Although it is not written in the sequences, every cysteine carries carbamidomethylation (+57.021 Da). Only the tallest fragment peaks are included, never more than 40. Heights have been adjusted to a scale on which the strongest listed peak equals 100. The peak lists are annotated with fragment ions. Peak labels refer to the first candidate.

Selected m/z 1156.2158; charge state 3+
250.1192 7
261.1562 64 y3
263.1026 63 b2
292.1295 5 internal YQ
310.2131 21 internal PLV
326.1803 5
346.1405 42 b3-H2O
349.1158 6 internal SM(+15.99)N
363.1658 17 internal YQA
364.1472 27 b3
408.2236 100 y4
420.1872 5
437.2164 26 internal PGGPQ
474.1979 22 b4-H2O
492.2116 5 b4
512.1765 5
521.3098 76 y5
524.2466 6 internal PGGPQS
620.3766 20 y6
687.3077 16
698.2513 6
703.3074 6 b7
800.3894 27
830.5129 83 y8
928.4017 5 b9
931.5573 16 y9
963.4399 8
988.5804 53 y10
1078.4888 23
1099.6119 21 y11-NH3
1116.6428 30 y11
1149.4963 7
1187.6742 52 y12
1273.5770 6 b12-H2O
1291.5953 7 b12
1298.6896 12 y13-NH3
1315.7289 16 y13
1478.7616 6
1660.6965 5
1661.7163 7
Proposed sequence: DFTQPGGPQSYIYDASM(+15.99)NYQAQGTPLVIFGGK [99%]
Mods: oxidation on M17
Error: +2.0 ppm
Explained intensity: 86%
Cleavages seen: 16 of 31
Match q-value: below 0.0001
Precursor neutral mass: 3465.626 Da

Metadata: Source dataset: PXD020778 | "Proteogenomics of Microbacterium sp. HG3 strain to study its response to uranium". This sample is of Microbacterium sp. origin. Peptides were generated by digestion with trypsin. Spectra from Q Exactive HF.